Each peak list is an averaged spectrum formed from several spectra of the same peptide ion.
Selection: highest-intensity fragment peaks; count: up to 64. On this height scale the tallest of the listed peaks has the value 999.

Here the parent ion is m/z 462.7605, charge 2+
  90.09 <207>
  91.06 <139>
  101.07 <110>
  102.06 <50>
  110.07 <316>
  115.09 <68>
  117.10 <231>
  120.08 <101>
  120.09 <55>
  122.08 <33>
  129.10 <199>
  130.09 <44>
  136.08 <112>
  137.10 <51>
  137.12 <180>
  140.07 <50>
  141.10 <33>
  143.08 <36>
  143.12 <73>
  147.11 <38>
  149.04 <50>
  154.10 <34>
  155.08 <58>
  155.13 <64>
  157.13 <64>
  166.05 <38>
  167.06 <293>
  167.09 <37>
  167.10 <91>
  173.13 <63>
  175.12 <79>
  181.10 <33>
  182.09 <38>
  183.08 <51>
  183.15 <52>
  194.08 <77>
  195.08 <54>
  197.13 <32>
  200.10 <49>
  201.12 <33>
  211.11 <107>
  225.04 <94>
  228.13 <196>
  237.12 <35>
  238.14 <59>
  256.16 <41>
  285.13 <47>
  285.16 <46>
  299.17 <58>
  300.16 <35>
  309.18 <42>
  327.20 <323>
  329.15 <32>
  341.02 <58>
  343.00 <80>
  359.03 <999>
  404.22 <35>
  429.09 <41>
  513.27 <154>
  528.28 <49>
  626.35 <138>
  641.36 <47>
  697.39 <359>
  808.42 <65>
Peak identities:
256.16  y2
327.20  y3
513.27  y5
626.35  y6
697.39  y7
228.13  b2
299.17  b3
808.42  y8-NH3
404.22  y8-H2O²⁺
211.11  b2-NH3
300.16  int(LAD)
329.15  int(ADAA)
101.07  Q immonium
Top candidate: VQALADAAR[Label:13C(6)15N(4)]
Probability correct: 99%
Theoretical neutral mass: 923.5064 Da | Intensity explained: 25% | Bond coverage: 5 of 8 | Source protein: Large ribosomal subunit protein uL18 (rplR, P0C018) | Residues: 103-111 | Species: Escherichia coli

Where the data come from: Taxonomy: Escherichia coli. Method used for fragmentation: HCD.